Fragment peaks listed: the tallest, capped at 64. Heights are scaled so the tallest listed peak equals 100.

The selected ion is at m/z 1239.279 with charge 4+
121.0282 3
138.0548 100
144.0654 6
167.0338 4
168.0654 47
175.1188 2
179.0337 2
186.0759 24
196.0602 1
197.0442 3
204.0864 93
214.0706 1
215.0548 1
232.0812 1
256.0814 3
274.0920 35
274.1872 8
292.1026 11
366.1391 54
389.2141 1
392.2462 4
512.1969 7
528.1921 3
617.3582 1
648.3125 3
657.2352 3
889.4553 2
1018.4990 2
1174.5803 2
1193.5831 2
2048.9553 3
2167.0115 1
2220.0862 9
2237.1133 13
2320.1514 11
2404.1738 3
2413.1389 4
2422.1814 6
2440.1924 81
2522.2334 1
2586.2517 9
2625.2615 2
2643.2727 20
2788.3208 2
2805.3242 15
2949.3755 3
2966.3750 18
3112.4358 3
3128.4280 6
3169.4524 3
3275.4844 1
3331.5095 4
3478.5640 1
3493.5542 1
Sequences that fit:
- (tmtpro)-SPQSN(HexNAc5Hex6Fuc1NeuAc2)GTSGVEQIC(cam)VDVR selected as M+1 | probable
Mods: a TMTpro tag on the N-terminus, an N-glycan of composition HexNAc5Hex6Fuc1NeuAc2 on N5 and carbamidomethylation on C14; Calculated mass: 4952.0704 Da; Explained intensity: 84%; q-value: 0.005; From protein: Neuronal membrane glycoprotein M6-b (Gpm6b, Q9JJK1); Taxon: Rattus norvegicus
Ion assignments: 138.05 is HexNAc fragment oxonium | 144.07 is HexNAc fragment oxonium | 168.07 is HexNAc-2H2O oxonium | 175.12 is y1 | 186.08 is HexNAc-H2O oxonium | 204.09 is HexNAc oxonium | 274.09 is NeuAc-H2O oxonium | 274.19 is y2 | 292.10 is NeuAc oxonium | 366.14 is HexHexNAc oxonium | 389.21 is y3 | 392.25 is b1 | 512.20 is HexHexNAcFuc oxonium | 528.19 is Hex2HexNAc oxonium | 617.36 is b3 | 648.31 is y5 | 657.24 is HexHexNAcNeuAc oxonium | 889.46 is y7 | 1018.50 is y8 | 1174.58 is y10 | 2237.11 is Y0 | 2440.19 is Y1 | 2586.25 is Y1+Fuc | 2643.27 is Y2 | 2805.32 is Y3

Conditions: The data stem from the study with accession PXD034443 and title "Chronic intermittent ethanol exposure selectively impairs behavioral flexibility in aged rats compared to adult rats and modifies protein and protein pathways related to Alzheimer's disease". The sample was taken from Rattus norvegicus. Experimental condition: material: hippocampus; time: aged (70 weeks old at start); tmt mix: ethanol gavage and water gavage rats; fraction: 10. Peptides were generated by digestion with trypsin. The data come from Q Exactive HF.